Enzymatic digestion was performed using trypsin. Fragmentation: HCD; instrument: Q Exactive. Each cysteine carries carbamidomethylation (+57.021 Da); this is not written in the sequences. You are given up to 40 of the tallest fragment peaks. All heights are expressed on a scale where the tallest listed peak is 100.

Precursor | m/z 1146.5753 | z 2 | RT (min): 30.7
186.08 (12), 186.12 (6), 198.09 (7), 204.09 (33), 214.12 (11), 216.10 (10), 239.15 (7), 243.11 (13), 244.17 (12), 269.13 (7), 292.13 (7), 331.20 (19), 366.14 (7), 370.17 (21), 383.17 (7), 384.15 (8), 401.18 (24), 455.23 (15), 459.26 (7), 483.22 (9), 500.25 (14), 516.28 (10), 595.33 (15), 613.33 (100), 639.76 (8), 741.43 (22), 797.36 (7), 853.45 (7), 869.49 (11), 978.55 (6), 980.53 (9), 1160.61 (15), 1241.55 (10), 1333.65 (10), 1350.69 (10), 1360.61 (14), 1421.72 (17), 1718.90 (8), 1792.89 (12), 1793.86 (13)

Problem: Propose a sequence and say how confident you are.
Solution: ASQNVGTNVAW[Trp->Kynurenin]YQQKPGQSPK (fairly high, 90%)

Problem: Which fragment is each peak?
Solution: 186.12 = int NV-CO; 198.09 = int SQ-H2O; 214.12 = int NV; 216.10 = int SQ; 243.11 = int QN; 244.17 = y2+; 269.13 = b3-H2O+; 292.13 = int YQ; 331.20 = y3+; 370.17 = int PGQS; 383.17 = b4-H2O+; 384.15 = b4-NH3+; 401.18 = b4+; 459.26 = y4+; 483.22 = b5-NH3+; 500.25 = b5+; 516.28 = y5+; 595.33 = y6-H2O+; 613.33 = y6+; 741.43 = y7+; 869.49 = y8+; 1160.61 = y10+; 1333.65 = y11-NH3+; 1350.69 = y11+; 1421.72 = y12+; 1792.89 = y16+

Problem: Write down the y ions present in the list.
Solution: y2, y3, y4, y5, y6, y7, y8, y10, y11, y12 and y16.

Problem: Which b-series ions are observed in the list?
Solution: b4 and b5.

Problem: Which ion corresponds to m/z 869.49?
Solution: The m/z 869.49 peak is y8+, meaning the last 8 residues (QKPGQSPK), charge 1+.